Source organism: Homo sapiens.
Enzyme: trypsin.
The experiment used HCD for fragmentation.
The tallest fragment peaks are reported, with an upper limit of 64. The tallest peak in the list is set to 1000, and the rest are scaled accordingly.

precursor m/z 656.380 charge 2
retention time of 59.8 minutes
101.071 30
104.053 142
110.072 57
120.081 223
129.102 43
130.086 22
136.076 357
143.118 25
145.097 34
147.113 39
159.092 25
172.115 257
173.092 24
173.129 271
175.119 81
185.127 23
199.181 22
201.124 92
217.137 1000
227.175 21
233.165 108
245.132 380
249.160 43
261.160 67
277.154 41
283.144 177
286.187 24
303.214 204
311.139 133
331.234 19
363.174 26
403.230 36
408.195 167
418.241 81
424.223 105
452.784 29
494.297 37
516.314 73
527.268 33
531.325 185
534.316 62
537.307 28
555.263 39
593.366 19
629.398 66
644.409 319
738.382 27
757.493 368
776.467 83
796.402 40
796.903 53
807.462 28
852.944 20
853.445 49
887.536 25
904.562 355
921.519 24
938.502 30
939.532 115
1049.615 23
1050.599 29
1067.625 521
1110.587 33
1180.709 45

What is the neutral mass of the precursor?
Computed: 1310.745 Da. Method: (m/z − 1.00728) × 2.

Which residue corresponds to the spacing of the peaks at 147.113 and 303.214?
Observed 156.101, residue mass 156.101, matched to arginine (R).

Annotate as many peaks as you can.
ion	m/z
y1	147.113
y2	303.214
y3	418.241
y4	531.325
y5	644.409
y6	757.493
y7	904.562
y7^2	452.784
y8	1067.625
y8^2	534.316
y9	1180.709
b2	245.132
b3	408.195
b4	555.263
y1-18	129.102
y1-17	130.086
y2-17	286.187
y7-17	887.536
y8-18	1049.615
y8-17	1050.599
a2	217.137
a4	527.268
internal LL-28	199.181
internal LL	227.175
internal FL-28	233.165
internal IY-28	249.160
internal FL	261.160
internal IY	277.154
internal YF-28	283.144
internal YF	311.139
internal IYF	424.223
internal IYFL	537.307
M immonium	104.053
F immonium	120.081
Y immonium	136.076

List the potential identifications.
MIYFLLLDRK
Confidence: 0.99
Other contenders: n/a

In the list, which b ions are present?
b2, b3 and b4.